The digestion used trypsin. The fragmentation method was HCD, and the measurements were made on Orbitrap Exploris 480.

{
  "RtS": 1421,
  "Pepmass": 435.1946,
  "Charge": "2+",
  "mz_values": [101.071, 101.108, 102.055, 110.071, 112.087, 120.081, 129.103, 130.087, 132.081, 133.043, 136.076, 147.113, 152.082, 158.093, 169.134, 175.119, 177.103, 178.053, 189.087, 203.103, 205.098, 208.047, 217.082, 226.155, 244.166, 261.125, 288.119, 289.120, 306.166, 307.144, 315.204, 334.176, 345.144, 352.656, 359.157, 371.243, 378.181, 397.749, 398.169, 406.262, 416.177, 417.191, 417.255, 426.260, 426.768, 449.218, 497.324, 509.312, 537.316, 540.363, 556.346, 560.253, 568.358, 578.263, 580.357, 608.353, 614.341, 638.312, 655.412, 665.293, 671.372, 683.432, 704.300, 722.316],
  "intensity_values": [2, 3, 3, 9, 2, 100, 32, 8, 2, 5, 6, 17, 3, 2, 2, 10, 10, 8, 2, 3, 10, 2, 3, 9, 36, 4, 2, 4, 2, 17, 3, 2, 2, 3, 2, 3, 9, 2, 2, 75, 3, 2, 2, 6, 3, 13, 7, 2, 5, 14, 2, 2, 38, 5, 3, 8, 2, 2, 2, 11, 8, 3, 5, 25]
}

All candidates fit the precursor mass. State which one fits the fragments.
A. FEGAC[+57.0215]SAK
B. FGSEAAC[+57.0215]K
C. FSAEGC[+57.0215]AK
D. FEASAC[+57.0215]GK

B, FGSEAAC[+57.0215]K.

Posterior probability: 99%
Peaks accounted for: Imm-K at 101.108, Imm-E at 102.055, Imm-F at 120.081, y1-H2O at 129.103, y1-NH3 at 130.087, Imm-C(cam) at 133.043, y1 at 147.113, a2 at 177.103, b2 at 205.098, internal-SEA at 288.119, y2 at 307.144, internal-GSEA at 345.144, y7-H2O 2+ at 352.656, internal-SEAA at 359.157, y3 at 378.181, y4 at 449.218, y5-H2O at 560.253, y5 at 578.263, y6 at 665.293, y7-H2O at 704.300, y7 at 722.316